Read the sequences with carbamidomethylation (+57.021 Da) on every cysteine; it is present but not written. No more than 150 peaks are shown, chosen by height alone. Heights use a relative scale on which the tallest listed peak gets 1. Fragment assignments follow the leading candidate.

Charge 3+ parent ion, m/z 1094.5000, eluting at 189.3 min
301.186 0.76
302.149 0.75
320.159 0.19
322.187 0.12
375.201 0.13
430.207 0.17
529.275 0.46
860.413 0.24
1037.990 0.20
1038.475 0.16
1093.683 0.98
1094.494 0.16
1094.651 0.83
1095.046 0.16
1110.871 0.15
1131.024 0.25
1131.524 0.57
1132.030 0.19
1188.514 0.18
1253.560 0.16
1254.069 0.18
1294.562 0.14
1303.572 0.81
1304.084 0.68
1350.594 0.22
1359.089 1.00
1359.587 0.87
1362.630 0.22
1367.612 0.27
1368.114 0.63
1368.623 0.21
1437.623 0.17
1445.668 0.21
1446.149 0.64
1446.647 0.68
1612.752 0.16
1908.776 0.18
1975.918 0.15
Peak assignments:
301.186 → y3
302.149 → b3-18
320.159 → b3
375.201 → internal FAGV
430.207 → b5-18
529.275 → b6-18
1038.475 → y18(2+)
1094.494 → prec(3+)
1131.524 → y19(2+)
1132.030 → y19(2+) M+1
1188.514 → b11-18
1253.560 → y21(2+)
1254.069 → y21(2+) M+1
1359.089 → y23-18(2+)
1359.587 → y23-18(2+) M+1
1362.630 → y12
1368.114 → y23(2+)
1368.623 → y23(2+) M+1
1437.623 → y25-17(2+)
1446.149 → y25(2+)
1446.647 → y25(2+) M+1
1612.752 → y14
Top hit: ATFAGVQTEDWGQFMHICDIIN(+0.98)TTQDGPK 0.35; or ATFAGVQ(+0.98)TEDWGQFMHICDIINTTQDGPK 0.25; or ATFAGVQTEDWGQFMHICDIINTTQ(+0.98)DGPK 0.20; or ATFAGVQTEDWGQ(+0.98)FMHICDIINTTQDGPK 0.05
Source protein: TOM1-like protein 1 (TOM1L1, O75674); Organism: Homo sapiens

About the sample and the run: Sample species: Homo sapiens. Proteins were digested with trypsin. Fragmentation: HCD.